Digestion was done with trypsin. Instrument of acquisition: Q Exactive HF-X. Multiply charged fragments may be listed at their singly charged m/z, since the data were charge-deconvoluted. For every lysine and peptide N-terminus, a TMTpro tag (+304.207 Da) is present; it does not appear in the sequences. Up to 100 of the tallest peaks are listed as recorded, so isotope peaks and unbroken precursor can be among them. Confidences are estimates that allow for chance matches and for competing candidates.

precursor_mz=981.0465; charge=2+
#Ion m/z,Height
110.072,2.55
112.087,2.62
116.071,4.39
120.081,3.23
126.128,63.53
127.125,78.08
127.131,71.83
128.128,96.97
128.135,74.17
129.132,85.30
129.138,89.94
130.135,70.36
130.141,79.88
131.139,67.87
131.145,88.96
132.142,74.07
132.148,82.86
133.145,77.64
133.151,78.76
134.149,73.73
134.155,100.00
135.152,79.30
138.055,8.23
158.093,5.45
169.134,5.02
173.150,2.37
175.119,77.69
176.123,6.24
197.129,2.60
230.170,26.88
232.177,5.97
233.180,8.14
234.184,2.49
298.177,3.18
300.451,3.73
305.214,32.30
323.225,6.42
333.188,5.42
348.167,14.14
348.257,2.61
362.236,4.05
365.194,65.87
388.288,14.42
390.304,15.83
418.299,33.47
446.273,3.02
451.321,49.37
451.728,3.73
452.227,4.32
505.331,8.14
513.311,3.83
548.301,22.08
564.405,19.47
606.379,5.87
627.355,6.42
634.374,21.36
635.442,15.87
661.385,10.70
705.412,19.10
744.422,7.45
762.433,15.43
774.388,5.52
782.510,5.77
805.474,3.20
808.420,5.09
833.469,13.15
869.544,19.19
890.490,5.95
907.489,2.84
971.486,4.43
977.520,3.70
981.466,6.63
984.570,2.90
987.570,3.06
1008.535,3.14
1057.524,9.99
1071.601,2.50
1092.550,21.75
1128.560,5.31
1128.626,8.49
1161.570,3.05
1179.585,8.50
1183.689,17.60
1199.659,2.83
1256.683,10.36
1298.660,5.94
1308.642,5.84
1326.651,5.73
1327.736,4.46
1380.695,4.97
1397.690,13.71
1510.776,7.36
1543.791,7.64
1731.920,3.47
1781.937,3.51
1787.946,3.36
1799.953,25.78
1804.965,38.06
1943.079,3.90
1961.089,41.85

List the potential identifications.
1) LSEAGAGSDSFALK (high)

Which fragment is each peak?
immonium F 120.081 | reporter ion 126.128 | reporter ion 127.125 | reporter ion 127.131 | reporter ion 128.128 | reporter ion 128.135 | reporter ion 129.132 | reporter ion 129.138 | reporter ion 130.135 | reporter ion 130.141 | reporter ion 131.139 | reporter ion 131.145 | reporter ion 132.142 | reporter ion 132.148 | reporter ion 133.145 | reporter ion 133.151 | reporter ion 134.149 | reporter ion 134.155 | reporter ion 135.152 | intact tag 305.214 | a1 390.304 | b1 418.299 | y1 451.321 | b2 505.331 | y2 564.405 | a3 606.379 | b3 634.374 | y3 635.442 | b4 705.412 | b5-H2O 744.422 | b5 762.433 | y4 782.510 | a6 805.474 | b6 833.469 | y5 869.544 | b7 890.490 | b8 977.520 | y6 984.570 | y7 1071.601 | b9 1092.550 | y8 1128.626 | b10-H2O 1161.570 | b10 1179.585 | y9 1199.659 | y10 1256.683 | a11 1298.660 | b11-H2O 1308.642 | b11 1326.651 | b12 1397.690 | b13 1510.776 | y13 1543.791 | prec 1961.089

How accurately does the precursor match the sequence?
With a calculated m/z of 981.0454, the error comes to +1.1 ppm.